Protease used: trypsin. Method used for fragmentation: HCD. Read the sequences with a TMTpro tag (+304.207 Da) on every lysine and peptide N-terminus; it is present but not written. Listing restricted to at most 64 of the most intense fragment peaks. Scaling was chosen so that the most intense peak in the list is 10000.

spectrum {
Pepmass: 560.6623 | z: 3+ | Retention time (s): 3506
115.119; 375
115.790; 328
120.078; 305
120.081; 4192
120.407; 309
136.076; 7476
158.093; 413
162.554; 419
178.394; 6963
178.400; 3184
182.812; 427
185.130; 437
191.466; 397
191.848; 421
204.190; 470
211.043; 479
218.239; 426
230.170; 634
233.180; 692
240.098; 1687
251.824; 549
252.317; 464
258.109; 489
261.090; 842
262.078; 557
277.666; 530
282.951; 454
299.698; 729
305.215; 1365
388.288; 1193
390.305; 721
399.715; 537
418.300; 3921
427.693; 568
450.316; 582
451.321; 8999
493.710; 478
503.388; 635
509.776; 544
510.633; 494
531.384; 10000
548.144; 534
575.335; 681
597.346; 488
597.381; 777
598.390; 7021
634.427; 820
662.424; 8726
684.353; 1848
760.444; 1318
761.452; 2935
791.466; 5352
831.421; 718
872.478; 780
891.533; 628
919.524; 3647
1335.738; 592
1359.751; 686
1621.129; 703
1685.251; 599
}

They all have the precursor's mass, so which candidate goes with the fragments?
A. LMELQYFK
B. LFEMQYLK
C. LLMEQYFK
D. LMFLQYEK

(C)

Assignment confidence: 0.99
Fragment assignments:
Imm-F 120.081
Imm-Y 136.076
int(EQ-H2O) 240.098
int(EQ) 258.109
int(ME) 261.090
y2²⁺ 299.698
whole tag 305.215
a1 390.305
b1 418.300
y1 451.321
a2 503.388
y5²⁺ 509.776
b2 531.384
y2 598.390
a3 634.427
b3 662.424
y3 761.452
b4 791.466
y4-NH3 872.478
a5 891.533
b5 919.524